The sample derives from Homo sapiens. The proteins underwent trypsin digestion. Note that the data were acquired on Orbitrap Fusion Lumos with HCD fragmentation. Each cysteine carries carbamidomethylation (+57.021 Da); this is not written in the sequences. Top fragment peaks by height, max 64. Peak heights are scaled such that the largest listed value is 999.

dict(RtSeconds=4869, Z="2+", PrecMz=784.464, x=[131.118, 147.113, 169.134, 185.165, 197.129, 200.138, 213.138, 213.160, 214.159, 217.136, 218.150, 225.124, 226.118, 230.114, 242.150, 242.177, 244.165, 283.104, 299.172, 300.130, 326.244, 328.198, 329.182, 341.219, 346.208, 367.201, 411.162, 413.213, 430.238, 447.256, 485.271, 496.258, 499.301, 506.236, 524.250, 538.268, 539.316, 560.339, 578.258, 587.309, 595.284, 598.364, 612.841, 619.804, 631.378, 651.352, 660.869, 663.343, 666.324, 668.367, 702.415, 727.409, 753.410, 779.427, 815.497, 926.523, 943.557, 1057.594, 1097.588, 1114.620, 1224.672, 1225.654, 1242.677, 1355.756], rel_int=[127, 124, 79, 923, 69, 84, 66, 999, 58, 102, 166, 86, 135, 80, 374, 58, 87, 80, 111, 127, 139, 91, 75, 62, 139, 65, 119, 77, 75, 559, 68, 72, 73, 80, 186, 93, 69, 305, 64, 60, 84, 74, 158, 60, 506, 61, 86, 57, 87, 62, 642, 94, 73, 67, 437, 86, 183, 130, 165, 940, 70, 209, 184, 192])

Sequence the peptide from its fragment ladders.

Taking the precursor at m/z 784.464 with its charge of 2+, we get a neutral mass of 1566.913 Da.

y ladder as read from the C-terminus, with water plus a proton (19.018) as the base:
y1 147.113: +128.095 = K
y2 218.150: +71.037 = A
y3 346.208: +128.058 = Q
y4 447.256: +101.048 = T
y5 560.339: +113.083 = L/I
y6 631.378: +71.039 = A
y7 702.415: +71.037 = A
y8 815.497: +113.082 = L/I
y9 943.557: +128.060 = Q
y10 1057.594: +114.037 = N
y11 1114.620: +57.026 = G
y12 1242.677: +128.057 = Q
y13 1355.756: +113.079 = L/I
Mass difference, last y ion to MH+: 212.16 = a gap that could be L/I + V

Series: b; read from: N-terminus; start: a proton (1.007):
b2 213.160: +212.153 = a gap that could be L/I + V
b3 326.244: +113.084 = L/I

What the steps support is <gap 212.153>LQGNQLAALTQAK; they leave the rest open. Each L may be isoleucine.

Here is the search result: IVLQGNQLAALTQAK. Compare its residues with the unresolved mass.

- IV: calculated 212.152, observed 212.153
Whole peptide: calculated 1566.909 Da, measured 1566.913.

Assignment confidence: very strong
Identified fragments: y(1)+ = 147.113; a(2)+ = 185.165; y(2)-H2O+ = 200.138; b(2)+ = 213.160; y(2)+ = 218.150; internal TQ = 230.114; internal LQ = 242.150; internal LQG = 299.172; internal QGN = 300.130; b(3)+ = 326.244; y(3)-H2O+ = 328.198; y(3)-NH3+ = 329.182; internal VLQ = 341.219; y(3)+ = 346.208; internal LQGN = 413.213; y(4)+ = 447.256; y(5)+ = 560.339; y(12)-H2O++ = 612.841; y(6)+ = 631.378; y(7)+ = 702.415; y(8)+ = 815.497; y(9)-NH3+ = 926.523; y(9)+ = 943.557; y(10)+ = 1057.594; y(11)-NH3+ = 1097.588; y(11)+ = 1114.620; y(12)-H2O+ = 1224.672; y(12)-NH3+ = 1225.654; y(12)+ = 1242.677; y(13)+ = 1355.756